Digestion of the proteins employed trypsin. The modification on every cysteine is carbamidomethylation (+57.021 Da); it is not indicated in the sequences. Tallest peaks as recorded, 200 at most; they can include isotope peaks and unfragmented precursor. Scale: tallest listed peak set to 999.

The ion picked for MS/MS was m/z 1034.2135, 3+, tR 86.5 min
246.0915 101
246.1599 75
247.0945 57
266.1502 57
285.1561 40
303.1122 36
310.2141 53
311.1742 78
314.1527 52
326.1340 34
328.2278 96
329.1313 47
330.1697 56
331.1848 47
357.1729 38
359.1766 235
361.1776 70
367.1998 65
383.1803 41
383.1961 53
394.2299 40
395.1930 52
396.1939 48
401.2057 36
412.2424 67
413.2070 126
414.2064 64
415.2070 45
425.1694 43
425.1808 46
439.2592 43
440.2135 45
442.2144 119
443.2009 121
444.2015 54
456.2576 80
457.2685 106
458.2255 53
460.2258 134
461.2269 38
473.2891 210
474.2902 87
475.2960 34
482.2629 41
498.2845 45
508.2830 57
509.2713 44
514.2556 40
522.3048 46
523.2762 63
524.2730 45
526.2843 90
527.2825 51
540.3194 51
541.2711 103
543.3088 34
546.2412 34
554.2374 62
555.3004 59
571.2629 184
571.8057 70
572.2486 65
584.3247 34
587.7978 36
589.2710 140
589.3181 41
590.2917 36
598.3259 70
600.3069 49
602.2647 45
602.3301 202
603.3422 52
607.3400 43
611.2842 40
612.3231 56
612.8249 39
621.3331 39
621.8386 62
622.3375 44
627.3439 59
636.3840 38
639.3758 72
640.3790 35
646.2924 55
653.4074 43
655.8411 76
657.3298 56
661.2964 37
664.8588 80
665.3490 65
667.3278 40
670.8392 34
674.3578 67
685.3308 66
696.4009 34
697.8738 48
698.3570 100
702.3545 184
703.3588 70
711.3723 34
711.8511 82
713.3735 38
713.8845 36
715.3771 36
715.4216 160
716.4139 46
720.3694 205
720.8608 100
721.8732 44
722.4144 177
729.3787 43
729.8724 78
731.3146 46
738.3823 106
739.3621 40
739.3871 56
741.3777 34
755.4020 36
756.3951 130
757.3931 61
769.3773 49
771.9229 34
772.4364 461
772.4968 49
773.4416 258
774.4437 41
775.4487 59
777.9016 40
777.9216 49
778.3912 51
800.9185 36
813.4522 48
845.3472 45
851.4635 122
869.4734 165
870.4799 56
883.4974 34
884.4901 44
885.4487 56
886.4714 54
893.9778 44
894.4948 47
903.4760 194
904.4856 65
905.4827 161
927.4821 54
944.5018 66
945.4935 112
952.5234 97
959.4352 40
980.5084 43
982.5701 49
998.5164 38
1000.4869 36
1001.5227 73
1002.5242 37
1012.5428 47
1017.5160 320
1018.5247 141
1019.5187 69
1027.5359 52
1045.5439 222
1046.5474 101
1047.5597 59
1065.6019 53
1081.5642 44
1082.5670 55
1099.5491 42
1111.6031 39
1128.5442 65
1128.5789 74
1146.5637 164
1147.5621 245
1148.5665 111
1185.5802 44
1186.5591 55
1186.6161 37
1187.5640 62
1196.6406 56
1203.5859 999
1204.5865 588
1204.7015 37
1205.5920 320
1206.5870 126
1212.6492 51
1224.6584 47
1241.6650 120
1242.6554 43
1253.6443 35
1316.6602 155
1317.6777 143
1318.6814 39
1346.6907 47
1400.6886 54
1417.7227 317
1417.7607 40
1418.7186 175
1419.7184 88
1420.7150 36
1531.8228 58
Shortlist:
#1 MNLTELKNTPVSELITLGENMGLENLAR 99%
PTMs: none
Formula: C132H226N36O45S2
Precursor error: +7.8 ppm
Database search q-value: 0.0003
Precursor neutral mass: 3099.619 Da
Order taken from the database: M1-N2, K7-N8, N25-L26, A27-R28
Fragment ions: 1203.59: y11, 1204.59: y11 iso1, 772.44: y7, 1205.59: y11 iso2, 1017.52: y9, 1417.72: y13, 773.44: y7 iso1, 359.18: b3, 1045.54: b9, 473.29: y4, 720.37: b13-18^2, 602.33: y5, 903.48: y8, 571.26: b5-18, 702.35: b6, 1418.72: y13 iso1, 1146.56: y10, 715.42: y6, 1316.66: y12, 1018.52: y9 iso1, 589.27: b5, 460.23: b4, 1206.59: y11 iso3, 413.21: internal PVSE, 443.20: b4-17, 1241.67: b11, 442.21: b4-18, 457.27: internal LTEL, 246.09: b2, 1046.55: b9 iso1, 720.86: b13-17^2, 952.52: y26^3, 328.23: internal LIT, 1419.72: y13 iso2, 474.29: y4 iso1, 456.26: y4-17, 664.86: b12^2, 655.84: b12-18^2, 246.16: y2, 639.38: internal PVSELI, 571.81: b10^2, 703.36: b6 iso1, 674.36: a6, 685.33: b6-17, 944.50: b8, 572.25: b5-17, 904.49: y8 iso1, 1128.54: y10-18, 414.21: internal PVSE iso1, 523.28: b9^2, 1187.56: y11-17 iso1, 1047.56: b9 iso2, 330.17: internal SEL, 612.32: b11-18^2, 1186.56: y11-17, 444.20: b4-17 iso1, 927.48: b8-17, 1400.69: y13-17, 310.21: internal LIT-18, 458.23: internal NLTE, 1027.54: b9-18, 813.45: y15-18^2, 331.18: a3, 1224.66: b11-17, 509.27: y9^2, 1185.58: y11-18, 729.38: b13^2, 774.44: y7 iso2, 612.82: b11-18^2 iso1, 621.33: b11^2, 461.23: b4 iso1, 755.40: y7-17, 303.11: internal NMG, 401.21: internal TLGE, 1000.49: y9-17, 1420.72: y13 iso3, 640.38: internal PVSELI iso1, 475.30: y4 iso2, 584.32: y5-18